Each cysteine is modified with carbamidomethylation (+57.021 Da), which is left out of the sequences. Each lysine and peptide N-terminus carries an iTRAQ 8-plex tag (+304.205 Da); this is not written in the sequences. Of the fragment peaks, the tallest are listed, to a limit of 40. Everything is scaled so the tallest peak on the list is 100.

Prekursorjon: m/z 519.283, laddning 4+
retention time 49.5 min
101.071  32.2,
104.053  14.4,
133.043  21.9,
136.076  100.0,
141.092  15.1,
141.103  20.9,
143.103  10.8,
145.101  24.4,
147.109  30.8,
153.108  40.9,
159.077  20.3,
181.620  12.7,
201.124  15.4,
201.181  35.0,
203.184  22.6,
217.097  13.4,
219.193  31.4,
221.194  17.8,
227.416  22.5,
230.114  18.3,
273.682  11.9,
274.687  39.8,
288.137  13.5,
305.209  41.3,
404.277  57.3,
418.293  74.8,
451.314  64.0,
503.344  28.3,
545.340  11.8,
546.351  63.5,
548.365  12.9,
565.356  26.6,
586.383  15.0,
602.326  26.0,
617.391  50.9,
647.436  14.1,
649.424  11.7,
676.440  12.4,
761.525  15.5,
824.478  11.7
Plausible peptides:
  LQAFSAAIENCNK - 0.90
PTMs: only the fixed ones | Formula: C76[13C]14H148N24[15N]2O27S | Explained intensity: 35% | Neutral mass: 2073.103 Da | Residues whose order the peaks leave open: F4-C11
Marked peaks:
101.071	imm. Q
133.043	imm. C(cam)
230.114	int(SAA)
305.209	cleaved tag
418.293	b1
451.314	y1
546.351	b2
565.356	y2
617.391	b3

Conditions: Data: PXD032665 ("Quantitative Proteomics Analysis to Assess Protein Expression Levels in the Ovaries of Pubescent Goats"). organism=Capra hircus. Sample conditions: strain: Anhui white goat; material: ovary; itraq mix: prepubertal and pubertal ovaries. Proteins were cut into peptides with trypsin. Spectra were acquired on Q Exactive HF.